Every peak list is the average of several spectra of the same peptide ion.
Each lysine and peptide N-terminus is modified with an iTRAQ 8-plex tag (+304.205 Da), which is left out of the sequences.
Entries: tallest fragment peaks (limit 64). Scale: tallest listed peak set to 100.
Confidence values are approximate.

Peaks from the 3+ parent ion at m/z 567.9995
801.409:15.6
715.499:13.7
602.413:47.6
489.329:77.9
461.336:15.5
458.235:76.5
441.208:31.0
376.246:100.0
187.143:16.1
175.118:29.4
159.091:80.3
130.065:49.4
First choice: AILLWTLEPGER
Chance of being right: 0.99
Mods: only the fixed ones
Elemental formula: C72[13C]7H128N19[15N]O21
From protein: Annexin D1 (ANN1, Q9SYT0)
Residues: 76-87
Order not fixed by the main ion series: T6-E8, P9-E11
Fragment ions: y1 = 175.12 | y4 = 458.24 | y7 = 801.41 | b1 = 376.25 | b2 = 489.33 | b3 = 602.41 | b4 = 715.50 | y4-NH3 = 441.21 | a2 = 461.34 | imm W = 159.09

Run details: Species of origin: Arabidopsis thaliana. Fragmentation | HCD.